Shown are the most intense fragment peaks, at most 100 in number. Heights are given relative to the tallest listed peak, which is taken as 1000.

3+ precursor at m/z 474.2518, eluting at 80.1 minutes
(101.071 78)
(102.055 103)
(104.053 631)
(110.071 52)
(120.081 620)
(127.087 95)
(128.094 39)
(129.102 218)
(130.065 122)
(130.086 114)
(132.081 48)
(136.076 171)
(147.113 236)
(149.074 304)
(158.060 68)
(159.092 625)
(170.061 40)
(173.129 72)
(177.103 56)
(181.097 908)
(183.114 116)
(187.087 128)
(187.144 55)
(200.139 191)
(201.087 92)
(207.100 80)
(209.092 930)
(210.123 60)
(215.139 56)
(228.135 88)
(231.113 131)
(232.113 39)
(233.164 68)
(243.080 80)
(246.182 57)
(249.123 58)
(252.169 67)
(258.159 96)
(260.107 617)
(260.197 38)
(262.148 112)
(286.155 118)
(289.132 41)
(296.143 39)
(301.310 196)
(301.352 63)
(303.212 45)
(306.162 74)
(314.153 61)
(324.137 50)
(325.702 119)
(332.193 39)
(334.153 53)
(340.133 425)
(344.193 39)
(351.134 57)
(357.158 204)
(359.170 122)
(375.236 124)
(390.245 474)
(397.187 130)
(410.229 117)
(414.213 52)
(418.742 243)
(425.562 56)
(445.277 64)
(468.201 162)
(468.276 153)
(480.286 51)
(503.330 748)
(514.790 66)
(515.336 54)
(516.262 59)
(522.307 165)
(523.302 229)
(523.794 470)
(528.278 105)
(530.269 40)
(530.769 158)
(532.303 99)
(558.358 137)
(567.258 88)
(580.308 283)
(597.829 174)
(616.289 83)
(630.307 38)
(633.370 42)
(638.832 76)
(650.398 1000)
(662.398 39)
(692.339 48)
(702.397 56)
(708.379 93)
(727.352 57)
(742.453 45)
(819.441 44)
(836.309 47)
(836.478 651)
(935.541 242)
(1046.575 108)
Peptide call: EPMQVWFLSRK
Estimated confidence: high, 99%
Calculated monoisotopic mass: 1419.7333 Da | Error: +0.2 ppm | Explained intensity: 63% | Bond coverage: 9 of 10 | Observed mass: 1419.734 Da | Order not fixed by the main ion series: E1-P2
Fragment annotation:
| m/z | ion |
|---|---|
| 147.113 | y1 |
| 303.212 | y2 |
| 390.245 | y3 |
| 503.330 | y4 |
| 252.169 | y4^2 |
| 650.398 | y5 |
| 325.702 | y5^2 |
| 836.478 | y6 |
| 418.742 | y6^2 |
| 935.541 | y7 |
| 468.276 | y7^2 |
| 532.303 | y8^2 |
| 597.829 | y9^2 |
| 129.102 | y1-H2O |
| 130.086 | y1-NH3 |
| 633.370 | y5-NH3 |
| 410.229 | y6-NH3^2 |
| 1046.575 | y8-NH3 |
| 523.302 | y8-H2O^2 |
| 523.794 | y8-NH3^2 |
| 209.092 | b2-H2O |
| 340.133 | b3-H2O |
| 567.258 | b5-H2O |
| 102.055 | a1 |
| 200.139 | int(QV-CO) |
| 228.135 | int(QV) |
| 232.113 | int(MQ-CO) |
| 258.159 | int(VW-CO) |
| 260.107 | int(MQ) |
| 286.155 | int(VW) |
| 306.162 | int(WF-CO) |
| 334.153 | int(WF) |
| 357.158 | int(PMQ) |
| 414.213 | int(QVW) |
| 101.071 | imm Q |
| 104.053 | imm M |
| 120.081 | imm F |
| 159.092 | imm W |

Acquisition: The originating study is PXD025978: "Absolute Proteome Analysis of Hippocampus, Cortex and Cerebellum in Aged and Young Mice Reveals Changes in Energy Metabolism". Sample from Mus musculus. Recorded for this sample: strain: C57BL/10J; extract: SDS lysate, MED FASP LysC and trypsin digest. The digest was prepared with trypsin. The spectra come from Q Exactive HF, and fragmentation was by HCD.